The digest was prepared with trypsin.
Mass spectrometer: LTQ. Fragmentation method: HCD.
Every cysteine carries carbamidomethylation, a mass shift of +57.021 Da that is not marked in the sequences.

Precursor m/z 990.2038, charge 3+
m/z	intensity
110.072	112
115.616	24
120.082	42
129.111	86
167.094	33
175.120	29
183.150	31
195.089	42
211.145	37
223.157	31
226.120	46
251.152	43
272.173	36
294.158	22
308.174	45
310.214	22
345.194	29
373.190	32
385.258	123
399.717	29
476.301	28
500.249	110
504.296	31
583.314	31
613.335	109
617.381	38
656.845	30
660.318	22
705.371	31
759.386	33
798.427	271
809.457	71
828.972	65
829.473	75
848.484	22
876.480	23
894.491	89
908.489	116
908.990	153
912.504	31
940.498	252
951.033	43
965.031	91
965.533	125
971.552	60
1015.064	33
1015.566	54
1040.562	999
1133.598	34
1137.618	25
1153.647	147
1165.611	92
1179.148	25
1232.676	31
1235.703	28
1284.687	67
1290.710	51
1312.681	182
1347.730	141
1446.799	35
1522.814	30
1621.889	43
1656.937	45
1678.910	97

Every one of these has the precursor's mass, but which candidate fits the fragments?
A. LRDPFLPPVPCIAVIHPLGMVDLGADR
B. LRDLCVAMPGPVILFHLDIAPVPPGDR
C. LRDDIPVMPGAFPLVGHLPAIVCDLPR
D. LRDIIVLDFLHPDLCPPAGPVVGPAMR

LRDDIPVMPGAFPLVGHLPAIVCDLPR, candidate C. For the b and y ions, the match counts are 2 for A, 1 for B, 27 for C and 1 for D.

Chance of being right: 0.99
Assignments: y1 = 175.120 | y2 = 272.173 | y3 = 385.258 | y5 = 660.318 | y6 = 759.386 | y9 = 1040.562 | y10 = 1153.647 | y11 = 1290.710 | y12 = 1347.730 | y13 = 1446.799 | y15 = 1656.937 | y15++ = 828.972 | y19++ = 1015.064 | b4 = 500.249 | b5 = 613.335 | b7 = 809.457 | b8 = 940.498 | b11 = 1165.611 | b11++ = 583.314 | b12 = 1312.681 | b12++ = 656.845 | b13++ = 705.371 | b14 = 1522.814 | b15 = 1621.889 | b16 = 1678.910 | b17++ = 908.489 | b18++ = 965.031 | a8 = 912.504 | a11 = 1137.618 | a12 = 1284.687 | internal-GH-CO = 167.094 | internal-IP-CO = 183.150 | internal-GH = 195.089 | internal-IP = 211.145 | internal-HL-CO = 223.157 | internal-PGA = 226.120 | internal-HL = 251.152 | internal-VGH = 294.158 | internal-GHL = 308.174 | internal-IPV = 310.214 | internal-PGAF = 373.190 | internal-PLVGH = 504.296 | internal-PLVGHL = 617.381 | Imm-H = 110.072 | Imm-F = 120.082 | y15++ M+1 = 829.473 | b17++ M+1 = 908.990 | b18++ M+1 = 965.533 | y19++ M+1 = 1015.566